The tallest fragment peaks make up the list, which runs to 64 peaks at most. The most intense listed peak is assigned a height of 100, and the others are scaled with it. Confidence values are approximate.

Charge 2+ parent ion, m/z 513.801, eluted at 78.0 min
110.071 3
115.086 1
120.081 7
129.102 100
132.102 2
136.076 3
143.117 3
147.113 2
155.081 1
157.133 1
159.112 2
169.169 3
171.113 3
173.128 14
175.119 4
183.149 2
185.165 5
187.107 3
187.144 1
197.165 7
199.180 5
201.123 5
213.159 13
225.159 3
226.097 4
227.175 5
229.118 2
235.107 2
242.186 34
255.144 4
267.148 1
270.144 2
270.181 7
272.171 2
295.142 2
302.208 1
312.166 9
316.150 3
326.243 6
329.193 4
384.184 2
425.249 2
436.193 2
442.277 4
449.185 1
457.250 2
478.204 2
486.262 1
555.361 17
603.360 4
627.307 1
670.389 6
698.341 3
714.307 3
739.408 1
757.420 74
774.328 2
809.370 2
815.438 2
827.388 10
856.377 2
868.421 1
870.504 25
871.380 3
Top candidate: [Carbamidomethyl]-VISDLLGPR [fairly high, 85%]
Modified residues: carbamidomethylation on the N-terminus; Elemental formula: C45H79N13O14; Theoretical neutral mass: 1025.5869 Da; Matched intensity: 73%; Protein: Rod cGMP-specific 3',5'-cyclic phosphodiesterase subunit alpha (PDE6A, P11541); Taxon: Bos taurus; Residues whose order the peaks leave open: none
Identified fragments: [(129.102, "a1+"), (143.117, "internal LG-CO"), (155.081, "internal GP"), (171.113, "internal LG"), (173.128, "internal IS-CO"), (175.119, "y1+"), (199.180, "internal LL-CO"), (201.123, "internal IS"), (227.175, "internal LL"), (229.118, "internal DL"), (242.186, "a2+"), (255.144, "y2-NH3+"), (270.181, "b2+"), (272.171, "y2+"), (312.166, "y3-NH3+"), (316.150, "internal ISD"), (329.193, "y3+"), (425.249, "y4-NH3+"), (442.277, "y4+"), (555.361, "y5+"), (670.389, "y6+"), (739.408, "y7-H2O+"), (757.420, "y7+"), (870.504, "y8+")]

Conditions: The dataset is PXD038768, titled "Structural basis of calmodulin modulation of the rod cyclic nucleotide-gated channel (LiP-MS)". The sample originates from Bos taurus. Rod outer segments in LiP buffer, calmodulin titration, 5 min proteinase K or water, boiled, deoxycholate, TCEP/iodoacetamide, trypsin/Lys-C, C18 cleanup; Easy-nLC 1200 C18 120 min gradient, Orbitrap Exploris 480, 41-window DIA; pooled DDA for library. Experimental condition: material: rod outer segment membranes. Digested with trypsin. Spectra were recorded on Orbitrap Exploris 480 using HCD fragmentation.